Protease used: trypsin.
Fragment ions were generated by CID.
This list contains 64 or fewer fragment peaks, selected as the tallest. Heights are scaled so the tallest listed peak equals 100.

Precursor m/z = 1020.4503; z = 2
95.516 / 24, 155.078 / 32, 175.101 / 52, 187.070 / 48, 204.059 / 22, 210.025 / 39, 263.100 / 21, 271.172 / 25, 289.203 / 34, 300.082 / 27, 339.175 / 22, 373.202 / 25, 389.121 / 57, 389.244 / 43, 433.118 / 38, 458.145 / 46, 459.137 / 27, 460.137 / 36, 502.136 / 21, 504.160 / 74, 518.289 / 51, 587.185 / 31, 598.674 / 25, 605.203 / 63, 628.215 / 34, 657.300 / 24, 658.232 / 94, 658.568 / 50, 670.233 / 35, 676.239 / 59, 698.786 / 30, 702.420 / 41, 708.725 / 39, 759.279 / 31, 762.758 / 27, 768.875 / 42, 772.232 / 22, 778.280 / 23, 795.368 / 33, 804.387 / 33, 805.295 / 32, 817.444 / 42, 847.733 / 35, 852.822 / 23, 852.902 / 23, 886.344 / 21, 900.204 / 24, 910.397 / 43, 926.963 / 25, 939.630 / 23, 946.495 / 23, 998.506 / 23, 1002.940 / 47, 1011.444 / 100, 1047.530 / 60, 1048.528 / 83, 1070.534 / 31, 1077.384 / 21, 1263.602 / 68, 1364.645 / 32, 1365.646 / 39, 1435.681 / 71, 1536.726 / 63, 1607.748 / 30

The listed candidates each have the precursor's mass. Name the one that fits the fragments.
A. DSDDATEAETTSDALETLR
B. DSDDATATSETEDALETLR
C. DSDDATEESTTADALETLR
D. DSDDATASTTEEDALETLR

DSDDATATSETEDALETLR, labeled B.

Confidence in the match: almost certain
What each peak is:
- y3, 389.244
- y4, 518.289
- y6, 702.420
- y7, 817.444
- y8, 946.495
- y9, 1047.530
- y11, 1263.602
- y12, 1364.645
- y13, 1435.681
- y14, 1536.726
- y14(2+), 768.875
- y15, 1607.748
- y15(2+), 804.387
- b4, 433.118
- b5, 504.160
- b6, 605.203
- b7, 676.239
- y2-NH3, 271.172
- y16-H2O(2+), 852.902
- y17-H2O(2+), 910.397
- b3-H2O, 300.082
- b6-H2O, 587.185
- b7-H2O, 658.232
- b8-H2O, 759.279
- precursor-H2O(2+), 1011.444
- internal-DA, 187.070
- y12 13C, 1365.646